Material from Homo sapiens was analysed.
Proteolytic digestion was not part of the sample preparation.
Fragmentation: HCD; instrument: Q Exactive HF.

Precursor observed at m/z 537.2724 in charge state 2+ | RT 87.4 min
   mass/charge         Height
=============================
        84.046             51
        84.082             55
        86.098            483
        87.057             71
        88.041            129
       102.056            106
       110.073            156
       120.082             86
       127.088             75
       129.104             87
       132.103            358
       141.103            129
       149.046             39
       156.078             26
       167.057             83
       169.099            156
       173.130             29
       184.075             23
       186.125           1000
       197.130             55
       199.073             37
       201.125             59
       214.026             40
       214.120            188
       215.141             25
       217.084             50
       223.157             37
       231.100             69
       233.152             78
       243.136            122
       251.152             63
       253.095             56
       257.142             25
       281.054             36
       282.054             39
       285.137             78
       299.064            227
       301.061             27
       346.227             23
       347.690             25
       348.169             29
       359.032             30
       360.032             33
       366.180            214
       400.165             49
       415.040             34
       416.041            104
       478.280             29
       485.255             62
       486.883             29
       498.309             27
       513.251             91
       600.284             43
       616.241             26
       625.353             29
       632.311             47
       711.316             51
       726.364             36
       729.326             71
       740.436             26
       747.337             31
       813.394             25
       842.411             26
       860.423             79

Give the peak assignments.
y_1 132.103, y_5 632.311, y_6 747.337, y_7 860.423, b_2 214.120, b_6 726.364, b_7 813.394, y_2-H2O 243.136, y_6-H2O 729.326, y_7-H2O 842.411, a_1 87.057, a_2 186.125, int. SE-H2O 199.073, int. SE 217.084, int. DH 253.095, int. HF-CO 257.142, int. HF 285.137, int. LDH 366.180, int. DHF 400.165, int. LDHF 513.251, imm(E-H2O) 84.046, imm(L/I) 86.098, imm(D) 88.041, imm(E) 102.056, imm(H) 110.073, imm(F) 120.082

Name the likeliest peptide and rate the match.
NVLDHFSEL [0.99]

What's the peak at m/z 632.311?
Identity of m/z 632.311: y_5 - the last 5 residues (HFSEL), charge 1+.